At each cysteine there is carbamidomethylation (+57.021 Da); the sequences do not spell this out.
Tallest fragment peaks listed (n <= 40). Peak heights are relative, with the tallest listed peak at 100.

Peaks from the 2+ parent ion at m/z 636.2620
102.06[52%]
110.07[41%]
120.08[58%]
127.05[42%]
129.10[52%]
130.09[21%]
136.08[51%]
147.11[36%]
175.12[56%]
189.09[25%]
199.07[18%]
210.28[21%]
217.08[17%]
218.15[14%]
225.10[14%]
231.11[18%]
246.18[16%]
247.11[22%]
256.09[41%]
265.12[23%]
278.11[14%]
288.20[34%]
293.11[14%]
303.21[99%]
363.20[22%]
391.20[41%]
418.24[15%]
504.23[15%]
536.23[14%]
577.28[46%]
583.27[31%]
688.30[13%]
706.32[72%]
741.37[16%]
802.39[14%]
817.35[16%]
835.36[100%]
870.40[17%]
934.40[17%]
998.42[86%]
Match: GSEYEECEIR
Reliability: very strong, 99%
Mass error: -3.2 ppm | Bonds covered: 6 of 9 | Protein: Two-component sensor histidine kinase (CD630_09970, Q18AJ6) | Protein positions: 652-661 | Measured neutral mass: 1270.509 Da
Ion assignments: 175.12 y1, 288.20 y2, 577.28 y4, 706.32 y5, 835.36 y6, 998.42 y7, 817.35 y6-H2O, 127.05 b2-H2O, 256.09 b3-H2O, 189.09 internal SE-CO, 199.07 internal SE-H2O, 217.08 internal SE, 265.12 internal EY-CO, 293.11 internal EY, 102.06 imm. E, 136.08 imm. Y

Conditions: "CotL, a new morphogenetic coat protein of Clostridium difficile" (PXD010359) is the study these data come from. Source species: Clostridioides difficile 630. Sample details: strain: 630; material: spores; extract: total spore proteins, urea 8 M. The proteins had been digested by trypsin. These are HCD spectra acquired on Q Exactive HF.